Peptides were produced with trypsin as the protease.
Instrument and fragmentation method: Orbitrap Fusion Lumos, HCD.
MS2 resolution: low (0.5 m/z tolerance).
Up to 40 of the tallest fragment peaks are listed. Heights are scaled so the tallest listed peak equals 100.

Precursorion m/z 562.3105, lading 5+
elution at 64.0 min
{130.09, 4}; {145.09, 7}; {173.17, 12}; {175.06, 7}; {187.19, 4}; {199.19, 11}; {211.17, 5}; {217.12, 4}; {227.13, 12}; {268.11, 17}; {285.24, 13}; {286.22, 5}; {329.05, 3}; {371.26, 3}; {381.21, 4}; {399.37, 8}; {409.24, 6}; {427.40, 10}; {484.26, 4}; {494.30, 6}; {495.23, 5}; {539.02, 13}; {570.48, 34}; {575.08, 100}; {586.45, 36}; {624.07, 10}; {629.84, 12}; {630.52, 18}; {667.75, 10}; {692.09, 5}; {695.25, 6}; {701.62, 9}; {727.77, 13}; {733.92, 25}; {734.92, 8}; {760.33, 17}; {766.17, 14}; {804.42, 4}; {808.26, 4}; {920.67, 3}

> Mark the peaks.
[(175.06, "y1 +R"), (808.26, "y13^2"), (539.02, "y13^3"), (586.45, "y15^3 +AA"), (667.75, "y17^3 +LM"), (701.62, "y18^3 +T"), (733.92, "y19^3 +P"), (766.17, "y20^3 +P"), (173.17, "b2 +AT"), (399.37, "b4 +LL"), (268.11, "b3-18"), (381.21, "b4-18"), (494.30, "b5-18"), (145.09, "a2"), (427.40, "y6^2 or y3-17")]

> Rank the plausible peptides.
ATLLLPPTLMAASSEDDIDRRPIRR
Assignment confidence: 99%